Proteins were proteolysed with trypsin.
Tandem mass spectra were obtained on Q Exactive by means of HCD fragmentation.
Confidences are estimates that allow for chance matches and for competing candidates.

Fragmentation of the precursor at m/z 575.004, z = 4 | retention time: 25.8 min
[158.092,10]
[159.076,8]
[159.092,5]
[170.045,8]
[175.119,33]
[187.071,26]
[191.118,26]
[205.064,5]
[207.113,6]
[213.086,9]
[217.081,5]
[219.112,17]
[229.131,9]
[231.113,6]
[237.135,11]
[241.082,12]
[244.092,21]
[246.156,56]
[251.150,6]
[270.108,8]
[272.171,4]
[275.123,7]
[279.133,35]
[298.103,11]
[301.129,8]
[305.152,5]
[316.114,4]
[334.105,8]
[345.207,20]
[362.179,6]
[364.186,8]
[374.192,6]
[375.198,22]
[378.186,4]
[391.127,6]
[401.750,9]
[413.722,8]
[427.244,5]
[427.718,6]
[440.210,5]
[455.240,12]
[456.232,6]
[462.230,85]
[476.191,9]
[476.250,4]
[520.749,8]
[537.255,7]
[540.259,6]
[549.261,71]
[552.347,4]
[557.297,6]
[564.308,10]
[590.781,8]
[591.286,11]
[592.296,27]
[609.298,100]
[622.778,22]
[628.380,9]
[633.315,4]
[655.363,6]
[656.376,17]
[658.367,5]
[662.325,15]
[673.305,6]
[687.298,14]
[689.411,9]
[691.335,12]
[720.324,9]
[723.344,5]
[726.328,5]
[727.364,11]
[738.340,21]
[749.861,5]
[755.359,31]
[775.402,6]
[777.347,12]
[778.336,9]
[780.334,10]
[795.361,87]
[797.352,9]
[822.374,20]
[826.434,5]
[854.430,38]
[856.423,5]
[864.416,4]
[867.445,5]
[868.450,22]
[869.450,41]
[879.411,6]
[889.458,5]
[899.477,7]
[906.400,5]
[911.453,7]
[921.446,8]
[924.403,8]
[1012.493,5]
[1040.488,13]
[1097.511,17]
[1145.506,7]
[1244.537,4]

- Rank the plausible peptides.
  AFVHHYVGEGM[+15.9949]EEGEFSEAR [99%]

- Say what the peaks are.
  158.092 y1-NH3
159.076 int GE-CO
175.119 y1
187.071 int GE
191.118 a2
205.064 int GM[+15.9949]
217.081 int SE
219.112 b2
229.131 y2-NH3
237.135 int VH
244.092 int GEG
246.156 y2
275.123 int HH
298.103 int EEG-H2O
301.129 int HY
305.152 y5 2+
316.114 int EEG
334.105 int EGM[+15.9949]
374.192 int VHH
375.198 y3
378.186 b6 2+
391.127 int GEGM[+15.9949]
427.244 a4
427.718 b7 2+
455.240 b4
456.232 b8 2+
462.230 y4
520.749 b9 2+
537.255 int VHHY
540.259 b10-H2O 2+
549.261 b10 2+
591.286 y5-H2O
592.296 b5
609.298 y5
622.778 b11 2+
687.298 b12 2+
720.324 y6-H2O
727.364 a6
738.340 y6
755.359 b6
777.347 y7-H2O
778.336 y7-NH3
780.334 b14 2+
795.361 y7
826.434 a7
854.430 b7
906.400 y8-H2O
911.453 b8
924.403 y8
1012.493 a9
1040.488 b9
1097.511 b10

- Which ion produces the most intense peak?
  m/z 609.298 = y5; the last 5 residues (FSEAR), charge 1+.